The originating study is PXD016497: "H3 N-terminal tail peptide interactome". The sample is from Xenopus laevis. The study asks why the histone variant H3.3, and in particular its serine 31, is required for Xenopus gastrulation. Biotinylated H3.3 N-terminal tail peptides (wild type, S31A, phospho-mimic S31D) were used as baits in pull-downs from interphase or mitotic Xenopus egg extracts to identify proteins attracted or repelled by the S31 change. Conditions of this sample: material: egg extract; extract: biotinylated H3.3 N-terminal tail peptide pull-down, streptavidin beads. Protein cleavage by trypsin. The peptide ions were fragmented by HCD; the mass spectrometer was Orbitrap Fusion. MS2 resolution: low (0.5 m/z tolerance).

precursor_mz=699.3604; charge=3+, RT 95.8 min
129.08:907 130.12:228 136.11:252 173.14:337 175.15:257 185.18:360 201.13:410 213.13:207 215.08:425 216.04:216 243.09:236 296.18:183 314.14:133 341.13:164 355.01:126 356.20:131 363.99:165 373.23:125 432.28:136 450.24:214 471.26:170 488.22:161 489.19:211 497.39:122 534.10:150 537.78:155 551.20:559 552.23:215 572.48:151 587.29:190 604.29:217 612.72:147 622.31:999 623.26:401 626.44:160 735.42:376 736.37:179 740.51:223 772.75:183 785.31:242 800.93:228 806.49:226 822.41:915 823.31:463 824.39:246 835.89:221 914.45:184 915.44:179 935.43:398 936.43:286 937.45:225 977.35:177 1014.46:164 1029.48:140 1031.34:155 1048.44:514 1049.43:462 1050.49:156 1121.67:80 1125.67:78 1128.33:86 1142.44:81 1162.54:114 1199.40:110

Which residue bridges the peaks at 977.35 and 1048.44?
The difference is 71.09, which corresponds to alanine (A), residue mass 71.04.

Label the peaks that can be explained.
136.11 is Y immonium, 175.15 is y1, 363.99 is b3, 450.24 is y3, 551.20 is y4, 552.23 is y4 isotope, 572.48 is b10-H2O++, 604.29 is y5-H2O or b5-NH3, 622.31 is y5, 623.26 is y5 isotope, 735.42 is y6, 736.37 is y6 isotope, 822.41 is y7, 823.31 is y7 isotope, 935.43 is y8, 936.43 is y8 isotope, 977.35 is b8, 1048.44 is b9

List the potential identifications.
- YAEEQQDLALLSIATFQR [99%]